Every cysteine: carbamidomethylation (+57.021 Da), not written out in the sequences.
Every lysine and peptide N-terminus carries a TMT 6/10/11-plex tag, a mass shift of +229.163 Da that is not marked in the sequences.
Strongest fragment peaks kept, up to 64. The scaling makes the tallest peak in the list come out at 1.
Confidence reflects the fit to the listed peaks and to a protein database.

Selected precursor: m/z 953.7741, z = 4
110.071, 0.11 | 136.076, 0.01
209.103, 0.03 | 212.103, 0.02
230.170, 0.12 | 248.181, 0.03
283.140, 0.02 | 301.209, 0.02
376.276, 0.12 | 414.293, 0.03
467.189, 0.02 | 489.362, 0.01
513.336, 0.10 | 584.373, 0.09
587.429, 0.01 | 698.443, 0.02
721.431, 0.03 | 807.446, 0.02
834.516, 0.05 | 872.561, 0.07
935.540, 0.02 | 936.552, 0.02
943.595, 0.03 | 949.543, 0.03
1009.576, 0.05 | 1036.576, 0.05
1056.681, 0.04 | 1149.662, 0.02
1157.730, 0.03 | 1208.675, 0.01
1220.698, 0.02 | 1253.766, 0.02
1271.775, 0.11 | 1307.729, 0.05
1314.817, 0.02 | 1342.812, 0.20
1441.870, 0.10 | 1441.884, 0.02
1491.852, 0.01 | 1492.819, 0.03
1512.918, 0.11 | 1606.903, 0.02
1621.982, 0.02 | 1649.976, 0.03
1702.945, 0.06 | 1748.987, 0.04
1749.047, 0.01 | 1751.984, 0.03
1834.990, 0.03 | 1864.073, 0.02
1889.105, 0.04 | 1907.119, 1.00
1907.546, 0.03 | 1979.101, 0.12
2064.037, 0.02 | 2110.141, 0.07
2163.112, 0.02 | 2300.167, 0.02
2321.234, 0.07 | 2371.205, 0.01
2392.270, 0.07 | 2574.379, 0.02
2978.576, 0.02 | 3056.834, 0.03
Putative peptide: KVADALTNAVAHVDDMPNALSALSDLHAHK
Certainty: 0.99
Formula: C158[13C]12H278N43[15N]3O50S | Mass error: +0.4 ppm | From protein: Hemoglobin subunit alpha (HBA1, P69905) | Position in protein: 62-91 | Neutral mass: 3811.067 Da | Order not shown by the fragments: V2-D4, P17-N18
Ions assigned:
110.071, 0.11 imm H | 136.076, 0.01 ?
209.103, 0.03 internal AH | 212.103, 0.02 internal PN
230.170, 0.12 tag ion | 248.181, 0.03 ?
283.140, 0.02 internal PNA | 301.209, 0.02 ?
376.276, 0.12 y1 | 414.293, 0.03 ?
467.189, 0.02 internal HVDD | 489.362, 0.01 ?
513.336, 0.10 y2 | 584.373, 0.09 y3
587.429, 0.01 b1 | 698.443, 0.02 ?
721.431, 0.03 y4 | 807.446, 0.02 ?
834.516, 0.05 y5 | 872.561, 0.07 b4
935.540, 0.02 ? | 936.552, 0.02 ?
943.595, 0.03 b5 | 949.543, 0.03 y6
1009.576, 0.05 ? | 1036.576, 0.05 y7
1056.681, 0.04 b6 | 1149.662, 0.02 y8
1157.730, 0.03 b7 | 1208.675, 0.01 ?
1220.698, 0.02 y9 | 1253.766, 0.02 b8-H2O
1271.775, 0.11 b8 | 1307.729, 0.05 y10
1314.817, 0.02 a9 | 1342.812, 0.20 b9
1441.870, 0.10 ? | 1441.884, 0.02 b10
1491.852, 0.01 y12 | 1492.819, 0.03 ?
1512.918, 0.11 b11 | 1606.903, 0.02 ?
1621.982, 0.02 a12 | 1649.976, 0.03 b12
1702.945, 0.06 y14 | 1748.987, 0.04 ?
1749.047, 0.01 b13 | 1751.984, 0.03 ?
1834.990, 0.03 ? | 1864.073, 0.02 b14
1889.105, 0.04 ? | 1907.119, 1.00 ?
1907.546, 0.03 ? | 1979.101, 0.12 b15
2064.037, 0.02 y17 | 2110.141, 0.07 b16
2163.112, 0.02 y18 | 2300.167, 0.02 y19
2321.234, 0.07 b18 | 2371.205, 0.01 y20
2392.270, 0.07 b19 | 2574.379, 0.02 b21-H2O
2978.576, 0.02 b25 | 3056.834, 0.03 ?

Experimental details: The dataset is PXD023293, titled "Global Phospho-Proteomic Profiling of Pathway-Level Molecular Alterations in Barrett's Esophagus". Biological source: Homo sapiens. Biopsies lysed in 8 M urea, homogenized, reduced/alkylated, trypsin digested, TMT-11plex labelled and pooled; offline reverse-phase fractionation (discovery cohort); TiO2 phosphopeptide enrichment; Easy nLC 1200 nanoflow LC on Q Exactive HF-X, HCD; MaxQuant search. Sample conditions: material: esophageal biopsy; multiplexed: Barrett's esophagus, paired adjacent normal and non-Barrett's control biopsies. The protease used was trypsin. The peptides were measured on Q Exactive HF-X. Fragment peaks have been charge-reduced to 1+ wherever their charge could be determined.